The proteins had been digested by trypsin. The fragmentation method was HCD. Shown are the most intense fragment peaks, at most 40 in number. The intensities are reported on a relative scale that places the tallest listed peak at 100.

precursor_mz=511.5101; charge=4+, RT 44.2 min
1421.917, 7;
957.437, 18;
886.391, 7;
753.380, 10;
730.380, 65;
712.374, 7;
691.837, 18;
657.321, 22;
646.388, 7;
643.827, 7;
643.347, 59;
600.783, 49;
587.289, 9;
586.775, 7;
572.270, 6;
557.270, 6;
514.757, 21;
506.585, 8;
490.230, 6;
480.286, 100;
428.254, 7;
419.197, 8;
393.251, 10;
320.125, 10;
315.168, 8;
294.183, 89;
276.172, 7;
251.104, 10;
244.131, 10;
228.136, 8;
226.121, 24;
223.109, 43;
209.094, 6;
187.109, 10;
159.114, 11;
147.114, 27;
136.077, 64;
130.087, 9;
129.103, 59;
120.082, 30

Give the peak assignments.
147.114 [y1 +K]; 294.183 [y2 +F]; 393.251 [y3 +V]; 480.286 [y4 +S]; 643.347 [y5 +Y]; 730.380 [y6 +S]; 244.131 [b2 +DK]; 315.168 [b3 +A]; 428.254 [b4 +L]; 753.380 [b7 +MGH]; 514.757 [b9^2 +FQ]; 572.270 [b10^2 +D]; 600.783 [b11^2 +G]; 657.321 [b12^2 +L]; 129.103 [y1-H2O]; 130.087 [y1-NH3]; 276.172 [y2-H2O]; 712.374 [y6-H2O]; 226.121 [b2-H2O]; 691.837 [b13-H2O^2]; 159.114 [int. SV-CO]; 187.109 [int. SV]; 223.109 [int. SY-CO]; 251.104 [int. SY]; 120.082 [imm. F]; 136.077 [imm. Y]

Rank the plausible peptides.
DKALMGHFQDGLSYSVFK
Confidence in the match: almost certain

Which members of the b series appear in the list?
b2, b3, b4, b7, b9, b10, b11 and b12.

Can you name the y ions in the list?
y1, y2, y3, y4, y5 and y6.